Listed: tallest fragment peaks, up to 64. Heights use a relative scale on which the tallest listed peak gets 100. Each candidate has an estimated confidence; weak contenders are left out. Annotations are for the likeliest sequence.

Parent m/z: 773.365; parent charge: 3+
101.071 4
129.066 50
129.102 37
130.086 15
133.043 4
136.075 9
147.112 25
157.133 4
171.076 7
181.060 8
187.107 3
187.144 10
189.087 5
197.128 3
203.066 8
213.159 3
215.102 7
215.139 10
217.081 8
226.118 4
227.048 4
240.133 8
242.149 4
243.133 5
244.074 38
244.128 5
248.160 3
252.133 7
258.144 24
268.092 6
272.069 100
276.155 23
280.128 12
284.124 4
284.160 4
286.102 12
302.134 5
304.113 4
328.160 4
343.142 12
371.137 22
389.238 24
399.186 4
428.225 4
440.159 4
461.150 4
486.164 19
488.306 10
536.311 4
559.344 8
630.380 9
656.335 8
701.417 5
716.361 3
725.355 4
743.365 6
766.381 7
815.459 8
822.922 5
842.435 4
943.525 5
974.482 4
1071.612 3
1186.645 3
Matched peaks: 101.071 immonium Q; 129.102 y1-H2O+; 130.086 y1-NH3+; 133.043 immonium C(cam); 147.112 y1+; 171.076 internal ST-H2O; 187.107 internal VD-CO; 187.144 internal TL-CO; 189.087 internal ST; 197.128 internal TL-H2O; 203.066 internal DS; 213.159 internal VI; 215.102 internal VD; 215.139 internal TL; 217.081 internal TD; 242.149 internal AAV; 243.133 internal IE; 244.074 a2+; 244.128 internal DK; 258.144 y2-H2O+; 272.069 b2+; 276.155 y2+; 284.124 internal VDS-H2O; 286.102 internal DST-H2O; 302.134 internal VDS; 304.113 internal DST; 328.160 internal NAAA; 343.142 a3+; 371.137 b3+; 389.238 y3+; 461.150 internal TDED; 486.164 b4+; 488.306 y4+; 536.311 y10++; 559.344 y5+; 630.380 y6+; 701.417 y7+; 766.381 y14++; 815.459 y8+; 822.922 y15++; 943.525 y9+; 974.482 y18++; 1071.612 y10+; 1186.645 y11+
Candidate: (-17.03)-QC(+57.02)VDSTLTDEDKQNAAAVIEK
Assignment confidence: 99%
Elemental formula: C95H156N26O39S
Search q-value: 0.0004
Precursor neutral mass: 2317.073 Da
Residues the ladder does not order: Q1-C2, S5-T6, T8-E10

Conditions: The sample material stems from Rattus norvegicus. Recorded for this sample: method: nanoLC-MS/MS, data-dependent acquisition, label-free. The peptides result from digestion with trypsin.